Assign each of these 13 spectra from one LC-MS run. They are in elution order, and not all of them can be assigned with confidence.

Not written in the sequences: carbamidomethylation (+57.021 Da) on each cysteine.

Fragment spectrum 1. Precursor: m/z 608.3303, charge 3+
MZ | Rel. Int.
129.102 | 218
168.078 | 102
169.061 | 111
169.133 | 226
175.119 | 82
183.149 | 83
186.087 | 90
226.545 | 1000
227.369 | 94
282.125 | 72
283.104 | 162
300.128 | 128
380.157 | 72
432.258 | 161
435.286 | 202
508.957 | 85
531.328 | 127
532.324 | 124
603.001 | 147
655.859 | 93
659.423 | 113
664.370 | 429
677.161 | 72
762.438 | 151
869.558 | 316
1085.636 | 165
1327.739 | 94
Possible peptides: no confident match

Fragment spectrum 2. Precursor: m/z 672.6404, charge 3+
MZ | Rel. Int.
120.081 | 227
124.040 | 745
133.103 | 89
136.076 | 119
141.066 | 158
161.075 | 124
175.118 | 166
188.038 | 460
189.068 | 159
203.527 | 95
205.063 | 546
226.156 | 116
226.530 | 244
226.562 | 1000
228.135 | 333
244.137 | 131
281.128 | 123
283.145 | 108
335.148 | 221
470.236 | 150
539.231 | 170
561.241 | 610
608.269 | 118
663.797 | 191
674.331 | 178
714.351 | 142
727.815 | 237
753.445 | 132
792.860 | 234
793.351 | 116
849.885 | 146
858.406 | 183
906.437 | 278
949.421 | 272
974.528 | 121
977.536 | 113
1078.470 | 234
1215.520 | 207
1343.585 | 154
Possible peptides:
  GM(ox)INIQQHEGW(diox)LPECR (90%)
Modifications: oxidation on M2 and dioxidation on W11
Elemental formula: C84H130N26O28S2
Mass error: +0.2 ppm
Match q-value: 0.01
Order not shown by the fragments: G1-M2, I5-Q6, G10-W11, P13-E14
Assigned peaks: b2-64 at 141.066, y1 at 175.118, b2 at 205.063, internal IN at 228.135, y4^2 at 281.128, y2 at 335.148, y4 at 561.241, y9^2 at 608.269, y5 at 674.331, y11-17^2 at 727.815, y12^2 at 792.860, y13^2 at 849.885, y14^2 at 906.437, y7 at 949.421, y8 at 1078.470, y9 at 1215.520, y10 at 1343.585

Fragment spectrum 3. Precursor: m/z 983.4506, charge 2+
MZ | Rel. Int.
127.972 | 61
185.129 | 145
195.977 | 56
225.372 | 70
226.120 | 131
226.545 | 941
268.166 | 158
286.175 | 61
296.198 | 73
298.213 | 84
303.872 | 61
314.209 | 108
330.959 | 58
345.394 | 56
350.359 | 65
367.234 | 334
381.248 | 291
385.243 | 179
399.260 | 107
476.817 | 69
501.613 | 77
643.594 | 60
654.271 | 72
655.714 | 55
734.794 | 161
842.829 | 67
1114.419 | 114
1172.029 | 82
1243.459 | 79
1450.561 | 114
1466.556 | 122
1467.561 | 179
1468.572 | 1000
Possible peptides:
  IALTVPQESGSGGDTCW(diox)R (40%)
Assigned peaks: b2 at 185.129, internal PQ at 226.120, internal ALT-18 at 268.166, internal ALT at 286.175, internal LTV-18 at 296.198, b3 at 298.213, internal LTV at 314.209, b4-18 at 381.248, internal ALTV at 385.243, b4 at 399.260, y4 at 654.271, y13^2 at 734.794, y10 at 1114.419, y11 at 1243.459, y13-18 at 1450.561, y13 at 1468.572

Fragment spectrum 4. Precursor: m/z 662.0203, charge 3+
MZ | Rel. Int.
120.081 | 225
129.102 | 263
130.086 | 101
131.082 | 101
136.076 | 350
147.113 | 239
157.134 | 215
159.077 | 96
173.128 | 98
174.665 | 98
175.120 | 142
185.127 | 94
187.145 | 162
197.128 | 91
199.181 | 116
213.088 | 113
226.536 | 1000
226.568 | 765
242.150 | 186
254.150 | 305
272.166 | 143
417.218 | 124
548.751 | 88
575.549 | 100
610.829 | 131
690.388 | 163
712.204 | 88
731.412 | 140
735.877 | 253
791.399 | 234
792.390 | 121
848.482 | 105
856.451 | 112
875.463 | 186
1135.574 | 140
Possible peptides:
  ASILQSYSSLDKPAEFVK picked at isotope +1 (90%)
Modifications: none
Elemental formula: C90H143N21O29
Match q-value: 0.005
Order not shown by the fragments: A1-S2, L4-Q5, S6-Y7, S8-K12, P13-E15, F16-V17
Assigned peaks: Imm-F at 120.081, y1-18 at 129.102, y1-17 at 130.086, a2 at 131.082, Imm-Y at 136.076, y1 at 147.113, b2 at 159.077, y3^2 at 197.128, b3-18 at 254.150, b3 at 272.166, y11^2 at 610.829, y6 at 690.388, y13^2 at 735.877, y14-17^2 at 791.399, y15^2 at 856.451

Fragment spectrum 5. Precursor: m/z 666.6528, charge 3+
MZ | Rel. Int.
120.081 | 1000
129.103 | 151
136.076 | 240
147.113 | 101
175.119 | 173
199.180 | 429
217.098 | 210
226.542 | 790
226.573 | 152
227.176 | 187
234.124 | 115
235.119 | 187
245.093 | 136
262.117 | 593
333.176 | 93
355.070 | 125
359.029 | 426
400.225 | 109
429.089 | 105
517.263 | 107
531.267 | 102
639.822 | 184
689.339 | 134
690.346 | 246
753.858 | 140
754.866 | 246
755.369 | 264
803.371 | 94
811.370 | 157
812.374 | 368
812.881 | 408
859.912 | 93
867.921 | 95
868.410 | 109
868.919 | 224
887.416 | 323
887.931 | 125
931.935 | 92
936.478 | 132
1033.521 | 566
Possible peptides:
  FNIDETAFTGAW(diox)GRPQR (35%)
Assigned peaks: Imm-F at 120.081, y1 at 175.119, a2 at 234.124, b2-17 at 245.093, b2 at 262.117, y3 at 400.225, y11^2 at 639.822, y12^2 at 690.346, y13^2 at 754.866, y13^2+i at 755.369, y14-18^2 at 803.371, y14^2 at 812.374, y14^2+i at 812.881, y15-18^2 at 859.912, y15^2 at 868.919

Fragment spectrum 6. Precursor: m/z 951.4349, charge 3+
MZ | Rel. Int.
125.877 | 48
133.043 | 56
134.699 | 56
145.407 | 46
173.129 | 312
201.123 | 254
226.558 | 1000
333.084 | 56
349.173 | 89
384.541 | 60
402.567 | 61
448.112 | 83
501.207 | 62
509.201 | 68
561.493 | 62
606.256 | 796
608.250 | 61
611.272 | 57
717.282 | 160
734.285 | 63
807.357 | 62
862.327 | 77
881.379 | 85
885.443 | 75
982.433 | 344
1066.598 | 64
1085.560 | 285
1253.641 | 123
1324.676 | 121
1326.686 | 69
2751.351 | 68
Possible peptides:
  TVLASIHTFDPAAGCDDVTFQPCSDK (90%)
Modifications: only the fixed ones
Elemental formula: C122H186N32O43S2
Mass error: +1.3 ppm
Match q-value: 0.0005
Order not shown by the fragments: T1-V2, L3-D10, P11-A12, G14-V18, F20-Q21, S24-K26
Assigned peaks: Imm-C(cam) at 133.043, a2 at 173.129, b2 at 201.123, internal GCD at 333.084, y3 at 349.173, internal GCDD at 448.112, internal HTFD at 501.207, y4 at 509.201, y5 at 606.256, y6-17 at 717.282, y7 at 881.379, y8 at 982.433, b10 at 1085.560, b12 at 1253.641, b13 at 1324.676

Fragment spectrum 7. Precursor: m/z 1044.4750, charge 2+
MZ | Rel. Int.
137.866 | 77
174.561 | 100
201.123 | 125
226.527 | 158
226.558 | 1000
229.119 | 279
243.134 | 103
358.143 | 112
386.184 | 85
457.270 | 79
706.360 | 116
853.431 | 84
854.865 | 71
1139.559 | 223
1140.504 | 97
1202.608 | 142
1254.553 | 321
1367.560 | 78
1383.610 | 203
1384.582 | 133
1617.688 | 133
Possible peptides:
  VEIESFENGN(deam)DFSETLTR (70%)
  VEIESFEN(deam)GNDFSETLTR (15%)
Same sequence; the site is what is uncertain.
Assigned peaks, assuming the first: a2 at 201.123, b2 at 229.119, y6 at 706.360, y7 at 853.431, y10 at 1140.504, y11 at 1254.553, y12 at 1383.610, y14 at 1617.688

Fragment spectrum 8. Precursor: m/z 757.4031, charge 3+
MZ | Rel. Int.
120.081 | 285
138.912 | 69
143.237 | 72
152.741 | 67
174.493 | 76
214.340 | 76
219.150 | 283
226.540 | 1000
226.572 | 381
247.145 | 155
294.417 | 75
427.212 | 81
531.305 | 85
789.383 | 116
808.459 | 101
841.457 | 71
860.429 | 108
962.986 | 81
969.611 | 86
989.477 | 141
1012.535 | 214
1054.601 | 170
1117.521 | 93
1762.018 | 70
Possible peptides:
  FVVQDRPLVVQQ(deam)AEEVWAR (95%)
Modifications: deamidation on Q12
Elemental formula: C103H160N28O30
Mass error: +0.9 ppm
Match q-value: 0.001
Order not shown by the fragments: F1-V2, Q4-D5, R6-V9, V16-R19
Assigned peaks: Imm-F at 120.081, a2 at 219.150, b2 at 247.145, y4 at 531.305, y6 at 789.383, y14^2 at 841.457, y7 at 860.429, y16^2 at 962.986, y8 at 989.477, y17^2 at 1012.535, b9 at 1054.601, y9 at 1117.521

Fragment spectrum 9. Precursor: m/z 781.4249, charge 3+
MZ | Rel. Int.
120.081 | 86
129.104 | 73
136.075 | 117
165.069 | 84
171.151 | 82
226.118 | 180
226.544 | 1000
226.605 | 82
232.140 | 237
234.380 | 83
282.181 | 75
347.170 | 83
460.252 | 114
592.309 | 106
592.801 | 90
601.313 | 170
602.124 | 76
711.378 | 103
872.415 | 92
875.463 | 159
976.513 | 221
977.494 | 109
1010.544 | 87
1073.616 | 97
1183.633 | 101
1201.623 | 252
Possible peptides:
  ISVPTSAGTLTIPQTSGSIALN(deam)GR (90%)
Modifications: deamidation on N22
Elemental formula: C100H172N28O36
Mass error: +1.7 ppm
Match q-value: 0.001
Order not shown by the fragments: I1-I12, P13-Q14, S16-A20, G23-R24
Assigned peaks: internal PQ at 226.118, y2 at 232.140, b3-18 at 282.181, y3 at 347.170, y4 at 460.252, y12-18^2 at 592.309, y12-17^2 at 592.801, y12^2 at 601.313, y9 at 875.463, y10 at 976.513, b11-18 at 1010.544, y12 at 1201.623

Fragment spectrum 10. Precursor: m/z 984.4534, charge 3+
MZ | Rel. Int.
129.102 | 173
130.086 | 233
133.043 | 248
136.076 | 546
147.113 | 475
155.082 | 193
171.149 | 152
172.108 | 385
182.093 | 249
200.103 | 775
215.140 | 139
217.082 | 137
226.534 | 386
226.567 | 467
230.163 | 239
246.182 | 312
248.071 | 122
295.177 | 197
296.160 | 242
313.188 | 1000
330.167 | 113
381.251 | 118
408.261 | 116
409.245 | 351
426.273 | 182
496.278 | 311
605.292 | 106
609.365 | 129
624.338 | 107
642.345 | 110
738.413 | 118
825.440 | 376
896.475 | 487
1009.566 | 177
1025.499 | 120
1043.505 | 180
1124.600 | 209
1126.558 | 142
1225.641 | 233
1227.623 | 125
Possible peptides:
  QAILSETGGGETTSCYTDLDQ(deam)ELAYVK picked at isotope +1 (80%)
  QAILSETGGGETTSCYTDLDQELAYVK picked at isotope +2 (10%)
Either deamidation, or the instrument picked a heavier isotope.
Assigned peaks, assuming the first: y1-18 at 129.102, y1-17 at 130.086, Imm-C(cam) at 133.043, Imm-Y at 136.076, y1 at 147.113, a2 at 172.108, b2-18 at 182.093, b2 at 200.103, internal SE at 217.082, y2 at 246.182, internal SC at 248.071, b3-18 at 295.177, b3-17 at 296.160, b3 at 313.188, internal LSE at 330.167, b4-18 at 408.261, y3 at 409.245, b4 at 426.273, b5-17 at 496.278, b6-18 at 624.338, b6 at 642.345, b11-18 at 1025.499, b11 at 1043.505

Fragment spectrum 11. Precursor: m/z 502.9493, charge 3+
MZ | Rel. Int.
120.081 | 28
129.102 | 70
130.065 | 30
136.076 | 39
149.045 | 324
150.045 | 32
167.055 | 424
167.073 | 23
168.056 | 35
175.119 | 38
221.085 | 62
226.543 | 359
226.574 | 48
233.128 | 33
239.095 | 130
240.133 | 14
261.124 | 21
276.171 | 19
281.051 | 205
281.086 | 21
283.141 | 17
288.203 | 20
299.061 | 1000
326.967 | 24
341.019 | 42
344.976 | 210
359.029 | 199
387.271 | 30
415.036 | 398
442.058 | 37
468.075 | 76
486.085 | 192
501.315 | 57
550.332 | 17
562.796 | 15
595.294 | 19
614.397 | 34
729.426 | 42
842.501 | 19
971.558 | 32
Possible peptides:
  PYFKELDINVIR (90%)
Modifications: none
Elemental formula: C71H111N17O19
Mass error: +1.2 ppm
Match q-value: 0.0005
Order not shown by the fragments: P1-Y2
Assigned peaks: Imm-F at 120.081, Imm-Y at 136.076, y1 at 175.119, a2 at 233.128, b2 at 261.124, y2 at 288.203, y3 at 387.271, y4 at 501.315, y9^2 at 550.332, y5 at 614.397, y6 at 729.426, y7 at 842.501, y8 at 971.558

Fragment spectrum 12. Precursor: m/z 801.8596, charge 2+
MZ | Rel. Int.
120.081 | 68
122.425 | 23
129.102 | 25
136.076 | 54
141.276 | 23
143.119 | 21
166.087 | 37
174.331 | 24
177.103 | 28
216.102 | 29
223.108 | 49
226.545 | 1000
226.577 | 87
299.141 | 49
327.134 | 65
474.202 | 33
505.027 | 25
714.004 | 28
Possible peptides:
  YYFVYDAGSSQVGF (80%)
Assigned peaks: Imm-F at 120.081, Imm-Y at 136.076, y1 at 166.087, y2 at 223.108, a2 at 299.141, b2 at 327.134, b3 at 474.202

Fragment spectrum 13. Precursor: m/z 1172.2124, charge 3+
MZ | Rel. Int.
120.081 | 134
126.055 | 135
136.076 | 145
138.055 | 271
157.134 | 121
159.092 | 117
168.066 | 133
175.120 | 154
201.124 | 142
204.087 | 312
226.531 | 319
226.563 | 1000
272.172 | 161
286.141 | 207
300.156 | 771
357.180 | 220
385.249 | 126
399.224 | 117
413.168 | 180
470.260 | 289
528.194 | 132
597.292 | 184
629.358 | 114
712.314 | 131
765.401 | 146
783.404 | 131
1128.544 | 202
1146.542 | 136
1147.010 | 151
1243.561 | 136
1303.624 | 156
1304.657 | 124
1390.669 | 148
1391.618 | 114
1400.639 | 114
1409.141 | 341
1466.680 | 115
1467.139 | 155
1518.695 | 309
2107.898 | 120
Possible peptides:
  IAN(deam)LGIDPDAEIAINCEWGAFDSFEHENLPR (85%)
Modifications: deamidation on N3
Elemental formula: C155H228N40O52S
Mass error: +0.2 ppm
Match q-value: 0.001
Order not shown by the fragments: I1-N3, L4-G5, I6-D7, P8-I14, N15-W18, G19-F21, S23-E25, H26-L29
Assigned peaks: Imm-F at 120.081, a2 at 157.134, Imm-W at 159.092, y1 at 175.120, y2 at 272.172, internal N(deam)LG at 286.141, b3 at 300.156, internal ENL at 357.180, internal N(deam)LGI at 399.224, internal PDAE at 413.168, b5 at 470.260, internal PDAEIA at 597.292, y6 at 765.401, y9 at 1128.544, y10 at 1243.561, y24-17^2 at 1400.639, y24^2 at 1409.141, y13 at 1518.695, y17 at 2107.898

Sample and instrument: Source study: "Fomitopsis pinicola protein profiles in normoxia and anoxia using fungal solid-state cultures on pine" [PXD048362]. Biological source: Fomitopsis pinicola. Digestion protease: trypsin. The measurements were made on Orbitrap Exploris 480.